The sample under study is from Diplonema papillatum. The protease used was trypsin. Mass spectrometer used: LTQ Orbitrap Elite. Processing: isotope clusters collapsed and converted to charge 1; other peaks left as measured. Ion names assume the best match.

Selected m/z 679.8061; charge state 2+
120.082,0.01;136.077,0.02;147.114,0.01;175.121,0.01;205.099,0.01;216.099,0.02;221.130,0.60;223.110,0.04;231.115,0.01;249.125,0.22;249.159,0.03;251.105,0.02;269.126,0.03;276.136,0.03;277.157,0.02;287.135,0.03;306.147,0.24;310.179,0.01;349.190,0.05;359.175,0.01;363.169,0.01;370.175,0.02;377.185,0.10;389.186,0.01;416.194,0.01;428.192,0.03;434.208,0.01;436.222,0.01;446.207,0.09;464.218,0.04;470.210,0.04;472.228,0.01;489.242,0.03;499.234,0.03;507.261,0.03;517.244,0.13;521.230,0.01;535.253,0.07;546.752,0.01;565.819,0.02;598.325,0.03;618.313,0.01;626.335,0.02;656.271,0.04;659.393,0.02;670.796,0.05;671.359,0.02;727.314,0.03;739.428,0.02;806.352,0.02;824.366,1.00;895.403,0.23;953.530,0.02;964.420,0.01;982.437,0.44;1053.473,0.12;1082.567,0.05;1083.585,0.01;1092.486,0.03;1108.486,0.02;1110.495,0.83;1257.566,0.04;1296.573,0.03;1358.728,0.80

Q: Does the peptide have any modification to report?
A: Yes. The peptide carries the following: carbamidomethylation on C11.

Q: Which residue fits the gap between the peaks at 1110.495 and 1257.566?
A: The difference is 147.071, which corresponds to phenylalanine (F), residue mass 147.068.

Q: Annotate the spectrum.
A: 147.114 -> y_1 +K; 310.179 -> y_2 +Y; 470.210 -> y_3 +C(cam); 656.271 -> y_5 +GE; 727.314 -> y_6 +A; 824.366 -> y_7 +P; 895.403 -> y_8 +A; 982.437 -> y_9 +S; 1053.473 -> y_10 +A; 1110.495 -> y_11 +G; 1257.566 -> y_12 +F; 249.125 -> b_2 +TF; 306.147 -> b_3 +G; 377.185 -> b_4 +A; 464.218 -> b_5 +S; 535.253 -> b_6 +A; 806.352 -> y_7-H2O; 964.420 -> y_9-H2O; 1092.486 -> y_11-H2O; 546.752 -> y_11-H2O++; 231.115 -> b_2-H2O; 359.175 -> b_4-H2O; 446.207 -> b_5-H2O; 517.244 -> b_6-H2O; 221.130 -> a_2; 349.190 -> a_4; 436.222 -> a_5; 507.261 -> a_6; 205.099 -> int(FG); 216.099 -> int(GAS); 276.136 -> int(FGA); 287.135 -> int(GASA); 363.169 -> int(FGAS); 120.082 -> imm F; 136.077 -> imm Y

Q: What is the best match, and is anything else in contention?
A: TFGASAPAGEC(cam)YK
Conf.: near certain, 99%

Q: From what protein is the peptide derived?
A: transketolase (A0A0B6VT93), residues 626 to 638.

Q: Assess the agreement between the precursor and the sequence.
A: Theoretical m/z 679.8059; mass error +0.3 ppm.

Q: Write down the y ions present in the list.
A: y1, y2, y3, y5, y6, y7, y8, y9, y10, y11 and y12.